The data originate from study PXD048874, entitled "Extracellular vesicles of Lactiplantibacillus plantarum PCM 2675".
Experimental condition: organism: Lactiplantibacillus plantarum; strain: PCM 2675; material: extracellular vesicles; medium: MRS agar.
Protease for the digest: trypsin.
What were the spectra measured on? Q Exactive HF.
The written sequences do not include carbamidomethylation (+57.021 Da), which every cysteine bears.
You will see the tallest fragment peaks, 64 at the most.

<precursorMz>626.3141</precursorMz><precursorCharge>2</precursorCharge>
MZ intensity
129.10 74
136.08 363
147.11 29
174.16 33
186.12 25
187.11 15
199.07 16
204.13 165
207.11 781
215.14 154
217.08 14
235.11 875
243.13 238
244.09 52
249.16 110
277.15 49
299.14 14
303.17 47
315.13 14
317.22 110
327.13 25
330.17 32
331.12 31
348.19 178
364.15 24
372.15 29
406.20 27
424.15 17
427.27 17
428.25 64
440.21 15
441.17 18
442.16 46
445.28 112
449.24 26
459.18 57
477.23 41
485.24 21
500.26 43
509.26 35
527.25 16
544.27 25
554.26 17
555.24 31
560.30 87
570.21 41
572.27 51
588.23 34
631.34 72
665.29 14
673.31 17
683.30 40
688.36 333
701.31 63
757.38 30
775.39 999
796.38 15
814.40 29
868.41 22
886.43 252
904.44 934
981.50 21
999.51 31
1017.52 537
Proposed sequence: AYIESGADQIGK
Confidence: confident, 99%
Formula: C54H86N14O20 | Calculated monoisotopic mass: 1250.6143 Da | Share of listed intensity explained: 90% | Bond coverage: 10 of 11 | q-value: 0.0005 | Measured neutral mass: 1250.614 Da | Order taken from the database: A1-Y2
Assigned peaks: 129.10 [y1-H2O], 136.08 [immonium Y], 147.11 [y1], 186.12 [y2-H2O], 187.11 [y2-NH3], 199.07 [int. ES-H2O], 204.13 [y2], 207.11 [a2], 215.14 [int. IE-CO], 217.08 [int. ES], 235.11 [b2], 243.13 [int. IE], 244.09 [int. DQ], 249.16 [int. YI-CO], 277.15 [int. YI], 315.13 [int. ADQ], 317.22 [y3], 330.17 [int. IES], 331.12 [int. SGAD], 348.19 [b3], 372.15 [int. GADQ], 406.20 [int. YIE], 427.27 [y4-H2O], 428.25 [y4-NH3], 445.28 [y4], 449.24 [a4], 477.23 [b4], 500.26 [y10-H2O++], 509.26 [y10++], 560.30 [y5], 631.34 [y6], 688.36 [y7], 757.38 [y8-H2O], 775.39 [y8], 886.43 [y9-H2O], 904.44 [y9], 999.51 [y10-H2O], 1017.52 [y10]